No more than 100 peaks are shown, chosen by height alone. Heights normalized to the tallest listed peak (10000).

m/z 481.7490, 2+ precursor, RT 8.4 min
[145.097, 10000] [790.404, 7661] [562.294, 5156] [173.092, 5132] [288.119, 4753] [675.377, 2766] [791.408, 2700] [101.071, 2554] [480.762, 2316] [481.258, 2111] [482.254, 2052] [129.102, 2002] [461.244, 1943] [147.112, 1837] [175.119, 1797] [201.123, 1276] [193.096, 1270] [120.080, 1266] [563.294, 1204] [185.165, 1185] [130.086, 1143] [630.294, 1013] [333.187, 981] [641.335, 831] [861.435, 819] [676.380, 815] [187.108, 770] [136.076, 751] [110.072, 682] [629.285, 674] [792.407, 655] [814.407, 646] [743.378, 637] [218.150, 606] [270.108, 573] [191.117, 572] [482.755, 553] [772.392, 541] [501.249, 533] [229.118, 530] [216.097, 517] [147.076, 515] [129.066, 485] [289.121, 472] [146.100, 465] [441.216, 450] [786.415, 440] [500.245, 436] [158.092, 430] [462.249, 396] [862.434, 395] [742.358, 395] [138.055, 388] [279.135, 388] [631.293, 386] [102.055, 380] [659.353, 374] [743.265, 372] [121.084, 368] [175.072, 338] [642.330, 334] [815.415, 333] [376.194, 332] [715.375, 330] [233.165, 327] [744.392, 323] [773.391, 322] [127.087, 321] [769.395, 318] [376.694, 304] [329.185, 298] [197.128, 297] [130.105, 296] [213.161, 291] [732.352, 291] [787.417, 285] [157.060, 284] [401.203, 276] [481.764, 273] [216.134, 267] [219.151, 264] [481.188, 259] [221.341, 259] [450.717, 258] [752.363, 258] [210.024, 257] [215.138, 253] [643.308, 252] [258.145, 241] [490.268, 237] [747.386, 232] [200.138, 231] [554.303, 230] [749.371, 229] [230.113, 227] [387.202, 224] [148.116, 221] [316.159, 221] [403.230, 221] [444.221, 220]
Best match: TADLTQSAR [0.99]
Error: +0.6 ppm; Share of listed intensity explained: 60%; Bonds covered: 7 of 8; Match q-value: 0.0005
Fragment ions: 175.119 y1 | 333.187 y3 | 461.244 y4 | 562.294 y5 | 675.377 y6 | 790.404 y7 | 861.435 y8 | 173.092 b2 | 288.119 b3 | 401.203 b4 | 158.092 y1-NH3 | 316.159 y3-NH3 | 444.221 y4-NH3 | 329.185 y6-H2O++ | 772.392 y7-H2O | 270.108 b3-H2O | 145.097 a2 | 197.128 internal-LT-H2O | 201.123 internal-DL-CO | 215.138 internal-LT | 216.097 internal-QS | 229.118 internal-DL | 230.113 internal-TQ | 101.071 imm(Q) | 146.100 a2 iso1 | 289.121 b3 iso1 | 462.249 y4 iso1 | 563.294 y5 iso1 | 676.380 y6 iso1 | 773.391 y7-H2O iso1 | 791.408 y7 iso1 | 792.407 y7 iso2 | 862.434 y8 iso1

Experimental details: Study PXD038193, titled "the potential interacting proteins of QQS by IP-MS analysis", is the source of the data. The sample derives from Arabidopsis thaliana. The sample: material: anthers; time: flower stage 12-15; genotype: QQS overexpression (35S:QQS-Flag); extract: anti-FLAG immunoprecipitation. enzyme=trypsin. Precursors were fragmented using HCD; instrument: LTQ.